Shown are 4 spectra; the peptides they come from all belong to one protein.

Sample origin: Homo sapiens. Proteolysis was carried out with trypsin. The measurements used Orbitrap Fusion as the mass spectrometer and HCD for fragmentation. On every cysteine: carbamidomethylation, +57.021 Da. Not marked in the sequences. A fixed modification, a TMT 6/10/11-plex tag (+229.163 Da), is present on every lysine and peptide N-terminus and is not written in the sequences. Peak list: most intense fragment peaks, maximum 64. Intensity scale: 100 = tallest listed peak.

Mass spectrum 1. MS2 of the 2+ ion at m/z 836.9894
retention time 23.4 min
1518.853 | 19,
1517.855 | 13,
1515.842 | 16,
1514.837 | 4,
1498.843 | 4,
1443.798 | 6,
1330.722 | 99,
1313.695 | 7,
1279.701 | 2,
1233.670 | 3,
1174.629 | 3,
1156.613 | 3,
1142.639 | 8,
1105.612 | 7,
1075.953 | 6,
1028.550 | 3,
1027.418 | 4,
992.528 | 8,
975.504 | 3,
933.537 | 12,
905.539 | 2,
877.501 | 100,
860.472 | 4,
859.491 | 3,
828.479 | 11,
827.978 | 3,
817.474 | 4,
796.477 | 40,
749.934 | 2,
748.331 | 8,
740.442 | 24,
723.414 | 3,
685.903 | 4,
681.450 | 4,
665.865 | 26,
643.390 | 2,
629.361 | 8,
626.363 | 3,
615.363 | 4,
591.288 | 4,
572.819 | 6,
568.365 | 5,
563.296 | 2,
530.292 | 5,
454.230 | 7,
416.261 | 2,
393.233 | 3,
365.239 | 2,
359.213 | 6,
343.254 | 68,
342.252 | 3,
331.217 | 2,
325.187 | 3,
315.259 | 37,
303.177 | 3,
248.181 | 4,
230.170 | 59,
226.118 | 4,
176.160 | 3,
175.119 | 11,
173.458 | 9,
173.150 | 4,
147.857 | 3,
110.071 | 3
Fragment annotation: imm. H (110.071); y1 (175.119); int PQ (226.118); cleaved tag (230.170); y2 (303.177); a1 (315.259); int PNL (325.187); b1 (343.254); y3 (416.261); int PQLD (454.230); b3 (568.365); b8^2 (572.819); int PQLDH (591.288); y5-17 (626.363); b9^2 (629.361); y5 (643.390); y11^2 (665.865); b4 (681.450); b10^2 (685.903); y6-17 (723.414); y6 (740.442); b11^2 (749.934); b5 (796.477); prec-18^2 (827.978); prec-17^2 (828.479); y7-17 (860.472); y7 (877.501); a6 (905.539); b6 (933.537); y8-17 (975.504); y8 (992.528); y9 (1105.612); y10 (1233.670); y11-17 (1313.695); y11 (1330.722)
Proposed peptide: LPQLDHPNLIQR - 99%

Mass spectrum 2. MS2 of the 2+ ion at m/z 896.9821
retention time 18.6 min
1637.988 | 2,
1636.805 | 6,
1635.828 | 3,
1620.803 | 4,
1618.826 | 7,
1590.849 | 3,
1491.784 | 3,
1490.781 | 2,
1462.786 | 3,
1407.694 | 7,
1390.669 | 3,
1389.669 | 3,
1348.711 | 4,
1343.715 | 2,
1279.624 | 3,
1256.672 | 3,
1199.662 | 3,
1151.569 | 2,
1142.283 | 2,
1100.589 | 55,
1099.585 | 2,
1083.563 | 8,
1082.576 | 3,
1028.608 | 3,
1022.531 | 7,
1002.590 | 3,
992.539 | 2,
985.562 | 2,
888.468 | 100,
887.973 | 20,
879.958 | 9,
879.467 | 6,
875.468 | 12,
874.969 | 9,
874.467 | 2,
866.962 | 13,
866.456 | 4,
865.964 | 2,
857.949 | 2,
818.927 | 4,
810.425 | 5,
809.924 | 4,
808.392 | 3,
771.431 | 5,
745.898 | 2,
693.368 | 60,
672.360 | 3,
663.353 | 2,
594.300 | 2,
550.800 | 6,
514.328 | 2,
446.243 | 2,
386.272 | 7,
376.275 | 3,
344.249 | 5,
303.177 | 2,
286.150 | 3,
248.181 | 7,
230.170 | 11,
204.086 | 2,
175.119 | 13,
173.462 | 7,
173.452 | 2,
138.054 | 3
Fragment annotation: y1 (175.119); cleaved tag (230.170); y2-17 (286.150); y2 (303.177); b1 (386.272); b2 (514.328); b7^2 (550.800); y5 (594.300); b10-18^2 (663.353); b10^2 (672.360); y6 (693.368); b11^2 (745.898); b4 (771.431); y7 (808.392); b12^2 (809.924); b12^2 isotope (810.425); prec-18^2 (887.973); prec-17^2 (888.468); b6 (985.562); y9 (1022.531); b7-18 (1082.576); b7-17 (1083.563); b7 (1100.589); y10 (1151.569); b8 (1199.662); b9 (1256.672); y11 (1279.624); b10 (1343.715); y12-18 (1389.669); y12-17 (1390.669); y12 (1407.694); a11 (1462.786); b11 (1490.781); b11 isotope (1491.784); a12 (1590.849); b12 (1618.826)
Proposed peptide: RQQETLDVGSFQR - 99%

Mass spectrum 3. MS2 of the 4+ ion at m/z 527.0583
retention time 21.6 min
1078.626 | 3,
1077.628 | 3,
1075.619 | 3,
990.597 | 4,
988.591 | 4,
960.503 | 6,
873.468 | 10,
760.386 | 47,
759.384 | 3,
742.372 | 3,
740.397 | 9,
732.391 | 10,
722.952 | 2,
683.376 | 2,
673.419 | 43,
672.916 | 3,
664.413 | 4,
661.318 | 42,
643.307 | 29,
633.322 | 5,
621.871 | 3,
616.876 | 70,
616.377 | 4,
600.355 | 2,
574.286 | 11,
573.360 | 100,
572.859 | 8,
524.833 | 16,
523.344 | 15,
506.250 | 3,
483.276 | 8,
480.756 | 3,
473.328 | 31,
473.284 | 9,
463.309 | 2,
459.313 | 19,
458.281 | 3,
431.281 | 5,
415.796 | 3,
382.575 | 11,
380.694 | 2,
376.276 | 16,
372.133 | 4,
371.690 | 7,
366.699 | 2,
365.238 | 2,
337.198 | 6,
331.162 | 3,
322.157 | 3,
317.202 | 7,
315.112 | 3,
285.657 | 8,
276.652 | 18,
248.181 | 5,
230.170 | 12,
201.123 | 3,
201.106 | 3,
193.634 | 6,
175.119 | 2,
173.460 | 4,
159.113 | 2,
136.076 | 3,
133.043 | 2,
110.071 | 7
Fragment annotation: imm. C(cam) (133.043); int LS (201.123); cleaved tag (230.170); b1 (317.202); y1 (376.276); y6^3 (382.575); y3^2 (415.796); y4^2 (459.313); y2 (473.328); y5^2 (524.833); y6^2 (573.360); b3 (574.286); y7^2 (616.876); a4 (633.322); b4-18 (643.307); b4 (661.318); y8-18^2 (664.413); y8^2 (673.419); y9^2 (722.952); a5 (732.391); b5-18 (742.372); b5 (760.386); b6 (873.468); b7 (960.503)
Proposed peptide: SPCSVLSPMSKPK - 99%

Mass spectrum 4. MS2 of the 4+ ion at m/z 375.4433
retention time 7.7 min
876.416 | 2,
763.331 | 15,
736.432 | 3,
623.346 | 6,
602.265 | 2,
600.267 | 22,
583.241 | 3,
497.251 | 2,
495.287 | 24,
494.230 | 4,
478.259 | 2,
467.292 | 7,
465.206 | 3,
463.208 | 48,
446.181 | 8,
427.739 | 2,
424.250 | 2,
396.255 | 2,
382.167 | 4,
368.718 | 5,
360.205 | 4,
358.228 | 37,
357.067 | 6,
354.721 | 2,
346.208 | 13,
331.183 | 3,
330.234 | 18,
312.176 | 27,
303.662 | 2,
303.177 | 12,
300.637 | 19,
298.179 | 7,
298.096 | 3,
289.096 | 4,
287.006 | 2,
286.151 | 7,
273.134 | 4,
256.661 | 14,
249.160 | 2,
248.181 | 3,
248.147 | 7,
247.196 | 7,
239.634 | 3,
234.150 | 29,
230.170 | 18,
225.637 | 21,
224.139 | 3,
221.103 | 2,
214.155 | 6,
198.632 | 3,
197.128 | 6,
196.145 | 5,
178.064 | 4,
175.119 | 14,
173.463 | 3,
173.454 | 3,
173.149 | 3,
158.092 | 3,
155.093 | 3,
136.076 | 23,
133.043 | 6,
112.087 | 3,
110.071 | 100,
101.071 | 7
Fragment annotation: imm. Q (101.071); imm. H (110.071); imm. R-17 (112.087); imm. C(cam) (133.043); imm. Y (136.076); y1-17 (158.092); y1 (175.119); cleaved tag (230.170); b2-17^2 (239.634); b2^2 (248.147); y2-17 (286.151); int CQ (289.096); int HC (298.096); y4^2 (300.637); y2 (303.177); b3-17^2 (303.662); b3^2 (312.176); a1 (330.234); b1 (358.228); b4-17^2 (360.205); b4^2 (368.718); y5^2 (382.167); y3-17 (446.181); y3 (463.208); a2 (467.292); b2-17 (478.259); y7-17^2 (494.230); b2 (495.287); y4-17 (583.241); y4 (600.267); b3 (623.346); b4 (736.432); y5 (763.331); y6 (876.416)
Proposed peptide: QHQLYHCQR - 99%

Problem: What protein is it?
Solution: Ciliary microtubule inner protein 2A (CIMIP2A, Q6J272).

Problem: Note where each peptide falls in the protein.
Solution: SPCSVLSPMSKPK (51-63), QHQLYHCQR (172-180), RQQETLDVGSFQR (189-201), LPQLDHPNLIQR (202-213).

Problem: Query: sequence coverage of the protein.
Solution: 15% of the sequence (47 out of 317 residues).